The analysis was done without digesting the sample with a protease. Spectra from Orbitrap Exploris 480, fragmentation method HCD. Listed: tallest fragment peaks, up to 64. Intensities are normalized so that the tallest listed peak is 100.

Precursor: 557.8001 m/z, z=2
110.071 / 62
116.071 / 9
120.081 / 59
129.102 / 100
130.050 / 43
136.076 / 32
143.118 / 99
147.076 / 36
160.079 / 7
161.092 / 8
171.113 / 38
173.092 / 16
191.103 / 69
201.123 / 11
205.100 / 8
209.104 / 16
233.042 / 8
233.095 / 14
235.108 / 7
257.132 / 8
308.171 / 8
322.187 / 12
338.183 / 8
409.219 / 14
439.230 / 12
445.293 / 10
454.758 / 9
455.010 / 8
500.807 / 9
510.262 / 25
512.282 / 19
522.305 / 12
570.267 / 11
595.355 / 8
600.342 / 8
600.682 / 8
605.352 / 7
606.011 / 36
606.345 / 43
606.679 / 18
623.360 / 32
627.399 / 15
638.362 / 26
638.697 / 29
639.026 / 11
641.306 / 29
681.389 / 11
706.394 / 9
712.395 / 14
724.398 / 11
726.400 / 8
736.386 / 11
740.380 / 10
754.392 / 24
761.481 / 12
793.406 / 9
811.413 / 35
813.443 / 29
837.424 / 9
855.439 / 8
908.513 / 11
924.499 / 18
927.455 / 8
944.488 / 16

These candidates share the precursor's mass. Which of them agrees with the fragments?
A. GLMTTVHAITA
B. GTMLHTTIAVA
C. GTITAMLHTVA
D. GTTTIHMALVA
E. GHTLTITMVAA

Option A: GLMTTVHAITA. Match counts for b and y ions: 9 for A, 3 for B, 0 for C, 0 for D and 7 for E.

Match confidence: 99%
Peak identities: H immonium = 110.071, a(2) = 143.118, b(2) = 171.113, y(2)-H2O = 173.092, y(2) = 191.103, int VHA = 308.171, int HAI = 322.187, int TVH = 338.183, int TVHA = 409.219, int TTVH = 439.230, y(5) = 512.282, y(7) = 712.395, b(7) = 740.380, b(8)-H2O = 793.406, b(8) = 811.413, y(8) = 813.443, b(9) = 924.499, y(9) = 944.488